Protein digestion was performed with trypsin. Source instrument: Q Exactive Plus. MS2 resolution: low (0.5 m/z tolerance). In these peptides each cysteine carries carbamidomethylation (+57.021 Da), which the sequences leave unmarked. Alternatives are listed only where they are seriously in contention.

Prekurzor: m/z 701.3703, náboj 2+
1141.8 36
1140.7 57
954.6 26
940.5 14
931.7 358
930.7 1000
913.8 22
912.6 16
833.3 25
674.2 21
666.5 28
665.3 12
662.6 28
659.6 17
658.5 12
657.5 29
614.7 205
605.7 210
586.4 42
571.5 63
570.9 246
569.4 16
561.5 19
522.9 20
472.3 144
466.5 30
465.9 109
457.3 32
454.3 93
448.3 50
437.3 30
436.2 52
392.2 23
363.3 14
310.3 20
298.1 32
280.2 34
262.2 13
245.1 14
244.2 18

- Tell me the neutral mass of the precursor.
  In daltons, 1400.726, from (m/z − 1.00728) × 2.

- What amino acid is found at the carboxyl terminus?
  Arginine, written R.

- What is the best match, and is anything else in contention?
  #1 SSSPIPGNTISVSR (prob. 99%)

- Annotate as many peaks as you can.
  y4 448.3
b5-H2O 454.3
y9++ 465.9
b5 472.3
b6 569.4
y11++ 570.9
y12-H2O++ 605.7
y12++ 614.7
y6 662.6
y9-H2O 912.6
y9 930.7
y9 isotope 931.7
b10 954.6

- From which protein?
  Ribonuclease J1 (rnjA, Q45493), residues 330 to 343.

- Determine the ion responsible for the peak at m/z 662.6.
  For m/z 662.6, the assignment is y6: the last 6 residues (TISVSR), charge 1+.

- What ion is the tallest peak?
  m/z 930.7 represents y9, namely the last 9 residues (PGNTISVSR), charge 1+.

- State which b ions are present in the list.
  b5, b6 and b10.